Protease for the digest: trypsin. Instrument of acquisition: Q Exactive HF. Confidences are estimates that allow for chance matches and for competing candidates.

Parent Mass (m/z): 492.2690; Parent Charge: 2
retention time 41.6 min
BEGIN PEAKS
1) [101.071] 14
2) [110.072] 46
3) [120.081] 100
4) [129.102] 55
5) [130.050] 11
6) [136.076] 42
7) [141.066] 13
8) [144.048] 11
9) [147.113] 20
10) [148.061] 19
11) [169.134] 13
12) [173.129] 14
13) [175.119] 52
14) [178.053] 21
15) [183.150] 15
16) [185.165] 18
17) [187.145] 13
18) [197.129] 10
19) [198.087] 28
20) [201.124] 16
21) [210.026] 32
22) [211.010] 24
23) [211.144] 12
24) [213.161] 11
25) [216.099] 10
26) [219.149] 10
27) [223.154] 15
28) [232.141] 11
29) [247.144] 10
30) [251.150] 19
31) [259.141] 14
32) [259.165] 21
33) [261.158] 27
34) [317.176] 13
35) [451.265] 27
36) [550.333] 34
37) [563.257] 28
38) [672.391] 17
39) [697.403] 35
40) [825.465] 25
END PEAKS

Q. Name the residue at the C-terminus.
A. Arginine, i.e. R.

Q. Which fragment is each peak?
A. 175.119 y1 +R; 451.265 y3 +YL; 550.333 y4 +V; 697.403 y5 +F; 825.465 y7 +GA; 216.099 b3 +ASG; 141.066 b2-H2O; 198.087 b3-H2O; 120.081 immonium F; 136.076 immonium Y

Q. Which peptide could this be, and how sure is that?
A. ASGAFVYLR [0.99]

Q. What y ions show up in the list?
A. y1, y3, y4, y5 and y7.

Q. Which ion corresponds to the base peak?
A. What appears at m/z 120.081 is immonium F, namely the immonium ion of phenylalanine.

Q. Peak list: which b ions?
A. b3.